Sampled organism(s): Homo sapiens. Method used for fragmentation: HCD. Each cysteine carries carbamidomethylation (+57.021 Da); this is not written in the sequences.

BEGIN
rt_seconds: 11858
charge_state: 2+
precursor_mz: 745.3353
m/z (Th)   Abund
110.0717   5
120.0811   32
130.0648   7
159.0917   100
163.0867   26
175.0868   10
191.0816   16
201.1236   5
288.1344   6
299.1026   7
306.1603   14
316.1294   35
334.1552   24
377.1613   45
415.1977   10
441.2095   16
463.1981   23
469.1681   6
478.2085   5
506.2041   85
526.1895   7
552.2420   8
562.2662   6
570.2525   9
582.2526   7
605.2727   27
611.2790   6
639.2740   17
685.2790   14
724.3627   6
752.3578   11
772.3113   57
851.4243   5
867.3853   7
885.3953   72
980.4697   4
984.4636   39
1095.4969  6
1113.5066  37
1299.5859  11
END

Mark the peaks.
- 441.2095: y(4)
- 570.2525: y(5) +E
- 685.2790: y(6) +D
- 772.3113: y(7) +S
- 885.3953: y(8) +I
- 984.4636: y(9) +V
- 1113.5066: y(10) +E
- 1299.5859: y(11) +W
- 191.0816: b(1) +[+43.0058]-F
- 377.1613: b(2) +W
- 506.2041: b(3) +E
- 605.2727: b(4) +V
- 552.2420: y(5)-H2O
- 867.3853: y(8)-H2O
- 1095.4969: y(10)-H2O
- 163.0867: a(1)
- 478.2085: a(3)
- 201.1236: int. IS
- 288.1344: int. WE-CO
- 316.1294: int. WE
- 415.1977: int. WEV
- 469.1681: int. SDEH
- 110.0717: Imm-H
- 120.0811: Imm-F
- 159.0917: Imm-W

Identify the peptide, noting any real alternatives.
  [+43.0058]-FWEVISDEHGID (confident)

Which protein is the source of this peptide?
Tubulin beta-3 chain (TUBB3, Q13509), residues 20 to 31; the same sequence is also encoded elsewhere (other genes: 6).

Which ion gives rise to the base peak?
For m/z 159.0917, the assignment is Imm-W: the immonium ion of tryptophan.